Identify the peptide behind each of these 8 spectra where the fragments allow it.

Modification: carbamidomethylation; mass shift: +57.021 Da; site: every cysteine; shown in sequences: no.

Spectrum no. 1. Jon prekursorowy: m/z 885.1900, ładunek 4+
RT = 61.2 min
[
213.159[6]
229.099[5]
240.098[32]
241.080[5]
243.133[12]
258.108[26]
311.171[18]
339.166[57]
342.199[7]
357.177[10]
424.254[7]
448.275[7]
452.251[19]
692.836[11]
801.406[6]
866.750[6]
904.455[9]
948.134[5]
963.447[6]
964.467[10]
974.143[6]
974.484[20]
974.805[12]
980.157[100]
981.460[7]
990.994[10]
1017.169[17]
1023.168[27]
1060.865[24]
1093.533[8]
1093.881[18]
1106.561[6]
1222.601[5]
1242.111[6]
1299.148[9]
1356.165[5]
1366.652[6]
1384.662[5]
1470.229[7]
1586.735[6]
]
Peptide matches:
#1 EQVLEPMLN(deam)GTDKTPALISDYKEYHTDTTVK - 0.85
Mass error: +2.2 ppm
Explained intensity: 50%
Bond coverage: 14 of 30
Protein match: DNA topoisomerase 2-beta (TOP2B, Q02880)
Residues whose order the peaks leave open: E1-Q2, L4-E5, G10-T14, P15-I18, S19-D20, Y21-K22, H25-D27, T28-K31
Interpreted peaks: b3-18 339.166, b2-18 240.098, b2 258.108, b4-18 452.251, internal LE 243.133, y11^2+ 692.836, y17^2+ 990.994, b3 357.177, y8 964.467, y24^3+ 904.455, y9 1093.533, y4 448.275, internal VLE 342.199, y26^2+ 1470.229, y7 801.406, y13 1586.735, internal VL 213.159, y11-18 1366.652, y22^2+ 1242.111, y23^3+ 866.750, b2-17 241.080, y11 1384.662, y24^2+ 1356.165, y25^3+ 948.134, internal PM 229.099

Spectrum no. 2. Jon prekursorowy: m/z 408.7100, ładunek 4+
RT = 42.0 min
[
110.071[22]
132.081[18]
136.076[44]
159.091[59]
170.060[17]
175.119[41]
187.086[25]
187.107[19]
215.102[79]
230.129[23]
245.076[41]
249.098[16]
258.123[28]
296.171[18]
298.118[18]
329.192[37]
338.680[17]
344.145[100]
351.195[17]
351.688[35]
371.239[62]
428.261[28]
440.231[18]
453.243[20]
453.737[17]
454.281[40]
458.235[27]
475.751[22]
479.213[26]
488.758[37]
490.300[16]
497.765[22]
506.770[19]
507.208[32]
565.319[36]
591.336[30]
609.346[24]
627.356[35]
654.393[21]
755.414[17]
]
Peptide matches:
#1 VDEYLAWQHTTLR - 0.99
Mass error: +0.3 ppm
Explained intensity: 60%
Bond coverage: 8 of 12
Protein match: Glutathione S-transferase theta-1 (GSTT1, P30711)
Residues whose order the peaks leave open: V1-D2, A6-W7, T10-L12
Interpreted peaks: b3 344.145, b2 215.102, y3-18 371.239, Imm-W 159.091, Imm-Y 136.076, internal DE 245.076, y1 175.119, y5 627.356, b4 507.208, internal AW 258.123, a4 479.213, y5-18 609.346, internal AW-28 230.129, Imm-H 110.071, y8-18^2+ 497.765, internal HTTL 453.243, a2 187.107, y8^2+ 506.770, y6 755.414, y4 490.300

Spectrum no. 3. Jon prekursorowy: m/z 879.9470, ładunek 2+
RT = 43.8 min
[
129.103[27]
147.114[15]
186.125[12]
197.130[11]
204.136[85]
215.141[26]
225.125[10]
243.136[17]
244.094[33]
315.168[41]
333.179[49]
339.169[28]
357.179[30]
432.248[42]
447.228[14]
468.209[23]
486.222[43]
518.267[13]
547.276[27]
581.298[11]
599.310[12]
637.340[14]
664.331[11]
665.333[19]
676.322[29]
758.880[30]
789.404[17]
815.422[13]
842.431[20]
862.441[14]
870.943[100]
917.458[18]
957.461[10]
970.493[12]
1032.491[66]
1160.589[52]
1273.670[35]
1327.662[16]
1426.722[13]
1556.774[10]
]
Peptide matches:
#1 ELNELKDQIQ(deam)DVEGK - 0.99
Mass error: +6.3 ppm
Explained intensity: 90%
Bond coverage: 14 of 14
Protein match: Leucine-rich repeat flightless-interacting protein 1 (LRRFIP1, Q32MZ4)
Residues whose order the peaks leave open: none
Interpreted peaks: parent-18^2+ 870.943, y2 204.136, y9 1032.491, y10 1160.589, y3 333.179, b4 486.222, y4 432.248, y3-18 315.168, y11 1273.670, internal NE 244.094, y13^2+ 758.880, b3 357.179, y6 676.322, b3-18 339.169, y1-18 129.103, y5 547.276, a2 215.141, b4-18 468.209, b7 842.431, y8 917.458, b2 243.136, y7 789.404, y1 147.114, y11^2+ 637.340, y14^2+ 815.422, b12 1426.722, y2-18 186.125, b5 599.310, b8 970.493, b11^2+ 664.331, b5-18 581.298, b2-18 225.125

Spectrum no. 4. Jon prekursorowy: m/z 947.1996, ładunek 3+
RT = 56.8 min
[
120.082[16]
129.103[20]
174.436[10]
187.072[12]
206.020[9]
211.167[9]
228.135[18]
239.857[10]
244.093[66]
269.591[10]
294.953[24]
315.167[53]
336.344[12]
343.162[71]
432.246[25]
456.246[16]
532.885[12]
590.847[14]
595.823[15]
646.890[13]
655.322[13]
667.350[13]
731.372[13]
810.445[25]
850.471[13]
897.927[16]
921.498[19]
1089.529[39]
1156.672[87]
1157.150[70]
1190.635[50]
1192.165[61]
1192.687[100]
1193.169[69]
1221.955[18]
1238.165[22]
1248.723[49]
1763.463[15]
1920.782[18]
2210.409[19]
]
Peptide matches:
#1 DAGVIAGLNVLRIINEPTAAAIAYGLDK picked at isotope +1 - 0.90
Explained intensity: 51%
Bond coverage: 10 of 27
Protein match: Heat shock 70 kDa protein 1-like (HSPA1L, P34931)
Residues whose order the peaks leave open: D1-A2, G7-I13, I14-E16, P17-A19, A21-Y24, G25-K28
Interpreted peaks: y22^2+ 1156.672, b4 343.162, b3 244.093, y23^2+ 1192.165, a4 315.167, y12 1190.635, y24^2+ 1248.723, y4 432.246, y1-18 129.103, y9 921.498, internal LN 228.135, b5 456.246, y12^2+ 595.823, y8 850.471, b13^2+ 646.890, b2 187.072

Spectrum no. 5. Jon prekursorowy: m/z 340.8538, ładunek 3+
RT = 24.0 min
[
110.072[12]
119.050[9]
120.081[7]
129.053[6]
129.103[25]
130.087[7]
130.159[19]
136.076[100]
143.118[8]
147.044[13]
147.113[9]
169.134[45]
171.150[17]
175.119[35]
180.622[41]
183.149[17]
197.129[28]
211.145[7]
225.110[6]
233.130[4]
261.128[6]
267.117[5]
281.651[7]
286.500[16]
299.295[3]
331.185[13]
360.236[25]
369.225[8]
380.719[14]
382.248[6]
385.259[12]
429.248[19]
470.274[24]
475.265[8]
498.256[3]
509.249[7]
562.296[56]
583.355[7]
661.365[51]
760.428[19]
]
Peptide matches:
#1 YPVVSDGKR - 0.99
Mass error: -0.4 ppm
Explained intensity: 68%
Bond coverage: 7 of 8
Protein match: Procollagen-lysine,2-oxoglutarate 5-dioxygenase 1 (PLOD1, Q02809)
Residues whose order the peaks leave open: G7-K8
Interpreted peaks: Imm-Y 136.076, y5 562.296, y6 661.365, internal PV-28 169.134, y3^2+ 180.622, y1 175.119, internal PV 197.129, y3 360.236, y8^2+ 429.248, y7 760.428, y8^3+ 286.500, y7^2+ 380.719, y6^2+ 331.185, y4 475.265, y5^2+ 281.651, b2 261.128, a2 233.130, internal PVVSD 498.256

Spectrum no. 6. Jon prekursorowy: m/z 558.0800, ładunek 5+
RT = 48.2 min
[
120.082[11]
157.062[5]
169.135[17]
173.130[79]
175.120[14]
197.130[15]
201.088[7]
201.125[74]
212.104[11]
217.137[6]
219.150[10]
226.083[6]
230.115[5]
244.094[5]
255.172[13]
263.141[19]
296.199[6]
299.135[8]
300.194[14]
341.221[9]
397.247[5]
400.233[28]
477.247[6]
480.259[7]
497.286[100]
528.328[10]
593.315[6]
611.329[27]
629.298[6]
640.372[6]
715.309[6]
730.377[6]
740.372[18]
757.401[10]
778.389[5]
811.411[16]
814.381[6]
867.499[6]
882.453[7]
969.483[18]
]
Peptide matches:
#1 SLVPVPNSSSSSSSSNSLVSAAENPPQR picked at isotope +1 - 0.80
Interpreted peaks: y4 497.286, a2 173.130, b2 201.125, y3 400.233, y5 611.329, y9 969.483, y6 740.372, internal VP-28 169.135, y7 811.411, internal VP 197.130, y1 175.120, b3 300.194, internal PN 212.104, internal PNS 299.135, y8 882.453, internal AE 201.088, y4-17 480.259, internal VPV 296.199, internal EN-18 226.083, internal EN 244.094, b4 397.247, internal SAA 230.115

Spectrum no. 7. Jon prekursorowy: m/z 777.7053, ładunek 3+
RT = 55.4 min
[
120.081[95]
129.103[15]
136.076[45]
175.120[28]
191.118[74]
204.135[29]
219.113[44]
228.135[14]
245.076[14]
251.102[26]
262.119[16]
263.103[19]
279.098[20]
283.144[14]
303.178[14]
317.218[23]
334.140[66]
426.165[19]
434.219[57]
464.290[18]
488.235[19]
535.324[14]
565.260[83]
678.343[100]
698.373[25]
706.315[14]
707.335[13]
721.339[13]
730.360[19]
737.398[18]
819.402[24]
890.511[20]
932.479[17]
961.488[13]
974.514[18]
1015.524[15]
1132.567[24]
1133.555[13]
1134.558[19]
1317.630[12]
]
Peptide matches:
#1 AFDYFNLAANAGNSHAMAFLGK picked at isotope +1 - 0.75
#2 AFDYFN(deam)LAANAGNSHAMAFLGK - 0.15
Protein match: Protein sel-1 homolog 1 (SEL1L, Q9UBV2)
Interpreted peaks for the leading candidate: Imm-F 120.081, a2 191.118, b3 334.140, Imm-Y 136.076, b2 219.113, y2 204.135, internal DY-28 251.102, y11 1132.567, y3 317.218, internal DY 279.098, y15^2+ 730.360, internal FD 263.103, internal FDY 426.165, y4 464.290, y7 737.398, internal FN 262.119, y1-18 129.103, y5 535.324, internal NL 228.135, y9 961.488, y13 1317.630

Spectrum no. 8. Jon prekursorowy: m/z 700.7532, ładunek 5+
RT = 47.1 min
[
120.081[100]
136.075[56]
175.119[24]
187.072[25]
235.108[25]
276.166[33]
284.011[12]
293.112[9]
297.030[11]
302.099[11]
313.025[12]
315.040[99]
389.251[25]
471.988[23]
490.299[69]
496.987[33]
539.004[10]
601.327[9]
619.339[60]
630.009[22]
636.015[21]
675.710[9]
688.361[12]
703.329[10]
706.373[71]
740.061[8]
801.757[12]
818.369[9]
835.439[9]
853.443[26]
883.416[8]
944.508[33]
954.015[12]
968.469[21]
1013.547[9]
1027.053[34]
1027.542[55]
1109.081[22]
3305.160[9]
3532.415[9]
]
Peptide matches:
#1 AKRALSSQHQARIEIESFYEGEDFSETLTR picked at isotope +1 - 0.80
#2 AKRALSSQHQ(deam)ARIEIESFYEGEDFSETLTR - 0.05
Protein match: Endoplasmic reticulum chaperone BiP (HSPA5, P11021)
Interpreted peaks for the leading candidate: Imm-F 120.081, y6 706.373, y4 490.299, y5 619.339, Imm-Y 136.075, b18^2+ 1027.053, b17-18^2+ 944.508, y2 276.166, y7 853.443, internal EG 187.072, y3 389.251, internal SF 235.108, y1 175.119, b17^3+ 636.015, y8 968.469, y6-18 688.361, internal GED 302.099, y7-18 835.439, internal YE 293.112, y5-18 601.327

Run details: This one is from Homo sapiens. Digest: trypsin. Peptide fragmentation: HCD.